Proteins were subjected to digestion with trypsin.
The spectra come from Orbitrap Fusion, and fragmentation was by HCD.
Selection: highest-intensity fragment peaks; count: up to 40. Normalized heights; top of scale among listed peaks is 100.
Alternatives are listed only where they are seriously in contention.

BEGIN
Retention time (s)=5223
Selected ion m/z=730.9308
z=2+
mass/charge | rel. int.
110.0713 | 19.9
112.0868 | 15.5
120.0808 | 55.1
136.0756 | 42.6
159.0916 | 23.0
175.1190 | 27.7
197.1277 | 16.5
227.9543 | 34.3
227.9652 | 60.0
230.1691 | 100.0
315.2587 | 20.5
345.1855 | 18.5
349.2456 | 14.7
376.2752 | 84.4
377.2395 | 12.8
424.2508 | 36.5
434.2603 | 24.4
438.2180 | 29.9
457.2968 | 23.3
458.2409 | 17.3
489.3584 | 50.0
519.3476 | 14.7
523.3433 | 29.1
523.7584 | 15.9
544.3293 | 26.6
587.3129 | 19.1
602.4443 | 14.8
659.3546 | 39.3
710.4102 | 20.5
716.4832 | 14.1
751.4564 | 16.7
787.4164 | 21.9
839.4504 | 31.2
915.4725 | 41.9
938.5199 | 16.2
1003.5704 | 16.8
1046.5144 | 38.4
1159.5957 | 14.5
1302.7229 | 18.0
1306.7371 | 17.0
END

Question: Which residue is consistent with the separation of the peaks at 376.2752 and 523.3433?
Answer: That is a gap of 147.0681, so it matches phenylalanine (F) (residue mass 147.0684).

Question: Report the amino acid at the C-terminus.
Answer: Residue: lysine (K).

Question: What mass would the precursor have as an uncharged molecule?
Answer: Using (m/z − 1.00728) × 2, the mass is 1459.847 Da.

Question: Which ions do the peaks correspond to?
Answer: y1 (376.28) | y2 (523.34) | y4 (751.46) | b1 (377.24) | b2 (434.26) | b4 (710.41) | b5 (839.45) | b6 (938.52) | a1 (349.25) | a3 (519.35) | imm F (120.08) | imm Y (136.08) | tag ion (230.17)

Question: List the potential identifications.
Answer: [+229.1629]-FGLYEVFK[+229.1629] (confidence 99%)

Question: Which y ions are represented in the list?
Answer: y1, y2 and y4.

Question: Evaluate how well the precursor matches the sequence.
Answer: From the calculated m/z, 730.9313, an error of -0.7 ppm follows.

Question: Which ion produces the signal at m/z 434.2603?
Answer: It is b2 at m/z 434.2603: the first 2 residues (FG), charge 1+.